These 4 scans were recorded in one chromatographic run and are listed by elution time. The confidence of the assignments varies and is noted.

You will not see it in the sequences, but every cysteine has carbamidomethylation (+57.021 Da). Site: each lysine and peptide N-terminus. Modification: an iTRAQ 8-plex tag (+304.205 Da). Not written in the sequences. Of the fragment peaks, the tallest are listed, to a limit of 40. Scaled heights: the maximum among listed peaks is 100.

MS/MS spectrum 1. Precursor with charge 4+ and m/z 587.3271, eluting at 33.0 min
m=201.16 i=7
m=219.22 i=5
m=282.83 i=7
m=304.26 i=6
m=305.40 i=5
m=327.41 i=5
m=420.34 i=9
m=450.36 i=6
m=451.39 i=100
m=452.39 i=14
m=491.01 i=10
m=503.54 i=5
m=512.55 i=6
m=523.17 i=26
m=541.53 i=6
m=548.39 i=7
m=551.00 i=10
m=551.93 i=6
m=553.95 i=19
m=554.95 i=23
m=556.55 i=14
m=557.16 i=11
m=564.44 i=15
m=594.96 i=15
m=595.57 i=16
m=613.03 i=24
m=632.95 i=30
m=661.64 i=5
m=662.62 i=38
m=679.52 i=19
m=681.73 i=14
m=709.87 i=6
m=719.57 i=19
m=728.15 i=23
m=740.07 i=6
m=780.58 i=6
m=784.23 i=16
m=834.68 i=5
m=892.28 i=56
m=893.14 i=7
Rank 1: N[Deamidated]QKDEVNETDLK [high] / NQ[Deamidated]KDEVNETDLK [very low]
The site of the modification is ambiguous.
Explained intensity: 57%
Ion assignments (first sequence): y2^2 = 282.83; b1 = 420.34; y1 = 451.39; y1 13C = 452.39; b3^2 = 491.01; y6-18^2 = 503.54; y6^2 = 512.55; b2 = 548.39; y2 = 564.44; b5^2 = 613.03; b6^2 = 662.62; y3 = 679.52; b7^2 = 719.57; y4 = 780.58; b8^2 = 784.23; b9^2 = 834.68; b10^2 = 892.28

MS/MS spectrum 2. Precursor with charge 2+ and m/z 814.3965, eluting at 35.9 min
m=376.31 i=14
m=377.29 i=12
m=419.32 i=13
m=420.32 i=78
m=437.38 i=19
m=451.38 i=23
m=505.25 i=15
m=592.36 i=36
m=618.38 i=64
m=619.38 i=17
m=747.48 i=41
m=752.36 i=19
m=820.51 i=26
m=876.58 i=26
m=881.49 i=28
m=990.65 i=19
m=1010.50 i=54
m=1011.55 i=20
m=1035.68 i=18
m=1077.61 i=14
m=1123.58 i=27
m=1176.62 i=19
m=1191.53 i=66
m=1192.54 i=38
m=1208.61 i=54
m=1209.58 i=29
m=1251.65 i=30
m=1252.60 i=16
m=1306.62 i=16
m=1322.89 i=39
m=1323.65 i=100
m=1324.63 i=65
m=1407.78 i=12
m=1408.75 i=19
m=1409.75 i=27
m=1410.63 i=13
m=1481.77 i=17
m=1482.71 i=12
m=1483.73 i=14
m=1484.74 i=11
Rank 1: DW[Dioxidation]NEELQTTR [high]
Explained intensity: 46%
Ion assignments: y3 = 377.29; b1 = 420.32; y4 = 505.25; y5 = 618.38; y5 13C = 619.38; y6 = 747.48; b3 = 752.36; y7 = 876.58; b4 = 881.49; y8 = 990.65; b5 = 1010.50; b5 13C = 1011.55; b6 = 1123.58; y9 = 1208.61; y9 13C = 1209.58; b7 = 1251.65; b7 13C = 1252.60

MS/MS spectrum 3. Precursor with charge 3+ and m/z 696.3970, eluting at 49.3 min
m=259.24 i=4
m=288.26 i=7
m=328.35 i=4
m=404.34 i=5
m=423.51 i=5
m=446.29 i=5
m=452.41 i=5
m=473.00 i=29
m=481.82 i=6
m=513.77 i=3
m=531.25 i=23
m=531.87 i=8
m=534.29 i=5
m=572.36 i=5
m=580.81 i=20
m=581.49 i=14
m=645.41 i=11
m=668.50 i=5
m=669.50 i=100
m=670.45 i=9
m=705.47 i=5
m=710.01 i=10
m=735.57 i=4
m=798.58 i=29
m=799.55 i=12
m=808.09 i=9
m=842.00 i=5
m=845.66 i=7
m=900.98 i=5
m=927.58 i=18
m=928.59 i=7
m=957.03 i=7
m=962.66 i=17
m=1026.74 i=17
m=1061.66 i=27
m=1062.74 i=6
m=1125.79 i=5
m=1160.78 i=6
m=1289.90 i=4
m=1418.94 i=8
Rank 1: VSVN[Deamidated]GTVVVEEPVGQLR [high]
Explained intensity: 79%
Ion assignments: y2 = 288.26; b1 = 404.34; b7^2 = 481.82; y9^2 = 513.77; b8^2 = 531.25; b9^2 = 580.81; b10^2 = 645.41; y6 = 669.50; y6 13C = 670.45; b4 = 705.47; b11^2 = 710.01; y7 = 798.58; y7 13C = 799.55; b13^2 = 808.09; b6-18 = 845.66; y8 = 927.58; y8 13C = 928.59; b16^2 = 957.03; b7 = 962.66; y9 = 1026.74; b8 = 1061.66; b8 13C = 1062.74; y10 = 1125.79; b9 = 1160.78; b10 = 1289.90; b11 = 1418.94

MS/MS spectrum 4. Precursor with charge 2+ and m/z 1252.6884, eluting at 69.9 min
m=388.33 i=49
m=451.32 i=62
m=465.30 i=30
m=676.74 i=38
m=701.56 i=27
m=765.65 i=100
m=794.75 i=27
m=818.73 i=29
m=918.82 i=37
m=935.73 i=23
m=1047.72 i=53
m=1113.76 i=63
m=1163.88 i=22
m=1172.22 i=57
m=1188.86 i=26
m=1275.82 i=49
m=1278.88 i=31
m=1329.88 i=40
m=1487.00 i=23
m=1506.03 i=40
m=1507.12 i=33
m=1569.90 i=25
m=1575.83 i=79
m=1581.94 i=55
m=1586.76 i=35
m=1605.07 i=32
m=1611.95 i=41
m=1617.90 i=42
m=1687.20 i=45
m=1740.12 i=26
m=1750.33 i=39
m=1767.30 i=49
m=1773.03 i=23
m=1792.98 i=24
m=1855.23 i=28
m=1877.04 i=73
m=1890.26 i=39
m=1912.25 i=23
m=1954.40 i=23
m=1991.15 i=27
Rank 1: M[Oxidation]VVDAVMM[Dioxidation]LDELLQLK [low] / M[Oxidation]VVDAVM[Dioxidation]MLDELLQLK [very low]
The site of the modification is ambiguous.
Ion assignments (first sequence): y1 = 451.32; y5 = 918.82; b6 = 935.73; y6 = 1047.72; y8 = 1275.82; y10 = 1569.90; b11 = 1586.76; y12 = 1740.12

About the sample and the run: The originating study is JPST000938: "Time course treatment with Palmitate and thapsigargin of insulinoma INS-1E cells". Taxon: Rattus rattus. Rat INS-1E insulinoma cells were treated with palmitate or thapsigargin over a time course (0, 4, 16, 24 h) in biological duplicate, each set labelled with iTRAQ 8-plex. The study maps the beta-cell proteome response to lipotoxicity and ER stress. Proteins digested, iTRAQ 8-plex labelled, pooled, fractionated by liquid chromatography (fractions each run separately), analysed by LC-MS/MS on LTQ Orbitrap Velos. Protein digestion was performed with trypsin. Note that the data were acquired on LTQ Orbitrap Velos with CID fragmentation. Fragment masses are of low resolution, good to about 0.5 m/z.